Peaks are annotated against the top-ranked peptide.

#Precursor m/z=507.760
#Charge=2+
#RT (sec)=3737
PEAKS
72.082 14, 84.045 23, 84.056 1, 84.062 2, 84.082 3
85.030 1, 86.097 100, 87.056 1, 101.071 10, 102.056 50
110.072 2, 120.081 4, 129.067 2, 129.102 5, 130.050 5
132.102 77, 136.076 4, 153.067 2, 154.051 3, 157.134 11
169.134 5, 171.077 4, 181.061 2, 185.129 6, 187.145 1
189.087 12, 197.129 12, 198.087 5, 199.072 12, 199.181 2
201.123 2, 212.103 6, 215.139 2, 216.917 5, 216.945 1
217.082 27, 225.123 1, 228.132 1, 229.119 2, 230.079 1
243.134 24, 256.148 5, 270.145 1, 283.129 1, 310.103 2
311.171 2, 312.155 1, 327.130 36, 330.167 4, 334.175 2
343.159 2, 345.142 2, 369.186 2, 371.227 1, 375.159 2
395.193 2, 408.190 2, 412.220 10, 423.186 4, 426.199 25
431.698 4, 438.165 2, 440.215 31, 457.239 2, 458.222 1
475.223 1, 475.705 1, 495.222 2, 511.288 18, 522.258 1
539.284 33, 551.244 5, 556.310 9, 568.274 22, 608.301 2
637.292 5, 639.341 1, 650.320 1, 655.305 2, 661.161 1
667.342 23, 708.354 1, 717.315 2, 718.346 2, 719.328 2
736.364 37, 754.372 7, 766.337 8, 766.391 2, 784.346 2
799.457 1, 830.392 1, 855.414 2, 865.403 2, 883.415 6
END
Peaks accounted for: 72.082 immonium V | 84.045 immonium E-H2O | 86.097 immonium L/I | 87.056 immonium N | 101.071 immonium Q | 102.056 immonium E | 132.102 y1 | 169.134 a2 | 189.087 int. SE-CO | 197.129 b2 | 199.072 int. SE-H2O | 201.123 int. DI-CO | 212.103 int. PN | 217.082 int. SE | 229.119 int. DI | 230.079 int. ND | 243.134 y2-H2O | 311.171 b3 | 327.130 int. PND | 330.167 y3-H2O | 343.159 int. NDI | 345.142 int. QSE | 408.190 b4-H2O | 426.199 b4 | 440.215 int. PNDI | 458.222 y4-H2O | 511.288 a5 | 522.258 b5-NH3 | 539.284 b5 | 568.274 int. PNDIQ | 650.320 b6-NH3 | 655.305 int. PNDIQS | 667.342 b6 | 736.364 b7-H2O | 754.372 b7 | 865.403 b8-H2O | 883.415 b8
Suggested sequence: VPNDIQSEL (near certain, 98%)
PTMs: none
Calculated mass: 1013.5029 Da
Taxon: Homo sapiens
Measured neutral mass: 1013.505 Da
Order taken from the database: V1-P2

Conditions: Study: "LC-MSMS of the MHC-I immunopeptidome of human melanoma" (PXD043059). Species of origin: Homo sapiens. The peptides were measured without protease digestion. Measurements were performed with orbitrap as the instrument.